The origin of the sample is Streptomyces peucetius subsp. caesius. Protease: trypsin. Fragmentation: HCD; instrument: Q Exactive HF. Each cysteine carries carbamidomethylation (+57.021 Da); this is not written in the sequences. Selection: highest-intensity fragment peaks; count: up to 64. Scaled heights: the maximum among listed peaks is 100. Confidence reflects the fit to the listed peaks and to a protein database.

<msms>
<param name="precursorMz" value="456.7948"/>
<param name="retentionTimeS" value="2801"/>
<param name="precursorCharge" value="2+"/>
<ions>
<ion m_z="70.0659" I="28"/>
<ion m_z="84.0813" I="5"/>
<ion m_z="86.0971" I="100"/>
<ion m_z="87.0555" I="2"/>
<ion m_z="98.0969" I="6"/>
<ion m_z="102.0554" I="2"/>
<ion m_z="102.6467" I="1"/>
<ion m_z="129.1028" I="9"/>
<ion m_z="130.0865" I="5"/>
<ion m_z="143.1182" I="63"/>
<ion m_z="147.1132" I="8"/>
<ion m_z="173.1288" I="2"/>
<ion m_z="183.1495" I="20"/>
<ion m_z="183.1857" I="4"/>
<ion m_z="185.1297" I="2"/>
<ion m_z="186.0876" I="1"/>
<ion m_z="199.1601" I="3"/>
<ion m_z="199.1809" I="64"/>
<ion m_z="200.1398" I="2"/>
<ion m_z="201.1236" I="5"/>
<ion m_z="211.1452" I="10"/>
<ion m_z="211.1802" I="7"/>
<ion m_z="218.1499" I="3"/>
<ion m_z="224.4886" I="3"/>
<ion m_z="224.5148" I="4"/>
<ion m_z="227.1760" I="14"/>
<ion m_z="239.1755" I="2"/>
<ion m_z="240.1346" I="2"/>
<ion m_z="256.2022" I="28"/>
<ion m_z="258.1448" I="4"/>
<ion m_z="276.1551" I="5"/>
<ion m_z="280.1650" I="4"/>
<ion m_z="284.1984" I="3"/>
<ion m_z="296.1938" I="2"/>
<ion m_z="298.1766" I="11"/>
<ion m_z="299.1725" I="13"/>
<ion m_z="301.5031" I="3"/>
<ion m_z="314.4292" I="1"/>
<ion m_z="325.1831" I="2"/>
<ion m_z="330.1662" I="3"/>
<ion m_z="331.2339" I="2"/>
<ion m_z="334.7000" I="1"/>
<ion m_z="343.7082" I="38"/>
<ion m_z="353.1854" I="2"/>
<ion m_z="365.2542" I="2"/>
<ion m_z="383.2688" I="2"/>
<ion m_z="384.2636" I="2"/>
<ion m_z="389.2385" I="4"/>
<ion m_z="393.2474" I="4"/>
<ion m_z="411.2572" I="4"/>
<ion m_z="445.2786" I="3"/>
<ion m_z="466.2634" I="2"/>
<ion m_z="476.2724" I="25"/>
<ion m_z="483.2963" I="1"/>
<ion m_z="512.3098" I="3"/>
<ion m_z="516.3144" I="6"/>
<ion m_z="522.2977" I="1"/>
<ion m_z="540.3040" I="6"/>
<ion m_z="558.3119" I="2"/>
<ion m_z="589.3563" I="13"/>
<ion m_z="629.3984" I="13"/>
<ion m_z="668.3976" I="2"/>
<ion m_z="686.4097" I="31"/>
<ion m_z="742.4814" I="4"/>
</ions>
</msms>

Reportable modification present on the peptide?
None to report.

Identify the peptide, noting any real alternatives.
LLPLSLEK (secure)

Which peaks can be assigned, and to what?
y1	147.1132
y2	276.1551
y3	389.2385
y4	476.2724
y5	589.3563
y6	686.4097
y6++	343.7082
b2	227.1760
y1-H2O	129.1028
y1-NH3	130.0865
y2-H2O	258.1448
y6-H2O	668.3976
y6-H2O++	334.7000
a2	199.1809
internal LS-CO	173.1288
internal LP-CO	183.1495
internal LS	201.1236
internal LP	211.1452
internal PLS-H2O	280.1650
internal PLS	298.1766
internal SLE	330.1662
internal PLSLE	540.3040
imm(P)	70.0659
imm(K-NH3)	84.0813
imm(L/I)	86.0971
imm(E)	102.0554

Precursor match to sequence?
A theoretical m/z of 456.7919 puts the error at +6.4 ppm.

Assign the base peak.
What appears at m/z 86.0971 is imm(L/I), namely the immonium ion of leucine or isoleucine.

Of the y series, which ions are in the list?
y1, y2, y3, y4, y5 and y6.

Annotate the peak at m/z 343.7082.
The peak at m/z 343.7082 belongs to y6++, i.e. the last 6 residues (PLSLEK), charge 2+.